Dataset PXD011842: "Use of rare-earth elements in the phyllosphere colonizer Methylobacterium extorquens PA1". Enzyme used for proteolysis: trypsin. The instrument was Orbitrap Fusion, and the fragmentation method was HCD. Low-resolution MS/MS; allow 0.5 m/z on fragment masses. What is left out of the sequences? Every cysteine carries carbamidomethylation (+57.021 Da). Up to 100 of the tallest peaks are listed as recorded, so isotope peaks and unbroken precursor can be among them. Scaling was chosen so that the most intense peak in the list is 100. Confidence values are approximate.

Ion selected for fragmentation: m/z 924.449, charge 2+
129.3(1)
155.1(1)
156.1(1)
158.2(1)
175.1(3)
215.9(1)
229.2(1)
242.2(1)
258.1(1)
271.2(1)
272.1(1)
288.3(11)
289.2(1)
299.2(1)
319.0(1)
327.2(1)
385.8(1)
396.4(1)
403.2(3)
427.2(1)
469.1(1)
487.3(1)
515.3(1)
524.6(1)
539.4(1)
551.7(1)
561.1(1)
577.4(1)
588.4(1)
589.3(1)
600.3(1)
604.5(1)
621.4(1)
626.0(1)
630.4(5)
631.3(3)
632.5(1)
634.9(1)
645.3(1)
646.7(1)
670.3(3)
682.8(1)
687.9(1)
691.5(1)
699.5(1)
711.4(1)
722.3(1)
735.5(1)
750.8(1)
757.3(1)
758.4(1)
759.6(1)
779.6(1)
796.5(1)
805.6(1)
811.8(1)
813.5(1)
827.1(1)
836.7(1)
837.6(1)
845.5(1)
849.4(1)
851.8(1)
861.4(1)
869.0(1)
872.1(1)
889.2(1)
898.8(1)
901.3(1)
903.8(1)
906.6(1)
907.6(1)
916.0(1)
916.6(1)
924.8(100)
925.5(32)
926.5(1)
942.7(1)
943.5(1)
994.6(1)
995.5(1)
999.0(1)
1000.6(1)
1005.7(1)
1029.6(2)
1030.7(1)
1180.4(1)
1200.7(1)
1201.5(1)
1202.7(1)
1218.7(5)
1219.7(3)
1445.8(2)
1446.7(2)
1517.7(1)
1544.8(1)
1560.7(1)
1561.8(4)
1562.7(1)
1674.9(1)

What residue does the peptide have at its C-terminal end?
It is arginine (R).

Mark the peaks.
y1 +R 175.1, y2 +L 288.3, y3 +D 403.2, y5 +AD 589.3, y7 +PY 849.4, y8 +G 906.6, y11 +QAL 1218.7, b4 515.3, b5 +D 630.4, b6 +Q 758.4, b13 1445.8, b14 +D 1560.7, y1-NH3 158.2, y2-NH3 271.2, y6-NH3 735.5, y11-H2O 1200.7, a4 487.3, b5 M+1 631.3, y11-H2O M+1 1201.5, y11 M+1 1219.7, b13 M+1 1446.7

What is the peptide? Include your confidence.
1) TRQEDQALGPYADDLR, probability 99%

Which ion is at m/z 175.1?
It is y1 at m/z 175.1: the last residue (R), charge 1+.